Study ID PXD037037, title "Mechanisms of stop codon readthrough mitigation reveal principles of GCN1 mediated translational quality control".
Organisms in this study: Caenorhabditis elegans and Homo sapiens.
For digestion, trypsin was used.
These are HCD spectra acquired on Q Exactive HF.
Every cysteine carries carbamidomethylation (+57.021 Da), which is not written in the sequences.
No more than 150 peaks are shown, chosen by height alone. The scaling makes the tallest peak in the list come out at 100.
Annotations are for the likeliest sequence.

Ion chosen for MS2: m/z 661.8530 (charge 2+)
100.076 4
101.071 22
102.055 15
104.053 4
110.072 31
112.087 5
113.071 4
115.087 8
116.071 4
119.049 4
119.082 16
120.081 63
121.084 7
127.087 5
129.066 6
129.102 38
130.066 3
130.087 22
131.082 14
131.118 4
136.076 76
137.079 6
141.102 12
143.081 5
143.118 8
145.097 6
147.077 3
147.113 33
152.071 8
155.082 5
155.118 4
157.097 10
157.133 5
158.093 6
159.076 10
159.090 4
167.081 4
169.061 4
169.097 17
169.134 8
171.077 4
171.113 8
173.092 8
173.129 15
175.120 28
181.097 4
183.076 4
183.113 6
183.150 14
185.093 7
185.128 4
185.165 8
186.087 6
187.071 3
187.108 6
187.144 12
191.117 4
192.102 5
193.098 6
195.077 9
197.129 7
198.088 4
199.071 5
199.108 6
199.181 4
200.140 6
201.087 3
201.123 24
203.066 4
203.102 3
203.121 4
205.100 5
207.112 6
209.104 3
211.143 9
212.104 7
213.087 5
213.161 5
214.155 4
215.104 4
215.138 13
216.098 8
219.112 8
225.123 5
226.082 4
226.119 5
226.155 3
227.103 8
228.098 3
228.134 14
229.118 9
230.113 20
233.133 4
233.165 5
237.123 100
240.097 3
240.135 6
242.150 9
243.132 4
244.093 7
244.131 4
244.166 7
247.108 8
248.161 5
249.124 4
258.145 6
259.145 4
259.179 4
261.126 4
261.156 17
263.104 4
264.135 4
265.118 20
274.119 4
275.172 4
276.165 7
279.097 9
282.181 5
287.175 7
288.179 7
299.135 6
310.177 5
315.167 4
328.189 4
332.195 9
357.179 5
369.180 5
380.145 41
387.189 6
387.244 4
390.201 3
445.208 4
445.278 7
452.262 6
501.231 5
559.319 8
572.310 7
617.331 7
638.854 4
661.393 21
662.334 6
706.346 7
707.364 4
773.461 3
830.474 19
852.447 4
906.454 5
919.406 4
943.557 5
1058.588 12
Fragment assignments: 147.113 is y1 | 261.156 is y2 | 332.195 is y3 | 445.278 is y4 | 559.319 is y5 | 773.461 is y7 | 830.474 is y8 | 943.557 is y9 | 1058.588 is y10 | 265.118 is b2 | 380.145 is b3 | 129.102 is y1-H2O | 130.087 is y1-NH3 | 244.131 is y2-NH3 | 315.167 is y3-NH3 | 328.189 is y6-NH3^2 | 247.108 is b2-H2O | 237.123 is a2 | 387.189 is internal-DIGT | 136.076 is immonium Y | 137.079 is immonium Y 13C
Candidate: TYDIGTLNLANK
Reliability: 0.99
PTMs: none
Molecular formula: C58H95N15O20
Intensity explained: 32%
Bond coverage: 9 of 11
Measured neutral mass: 1321.691 Da
Residues the ladder does not order: T1-Y2, T6-L7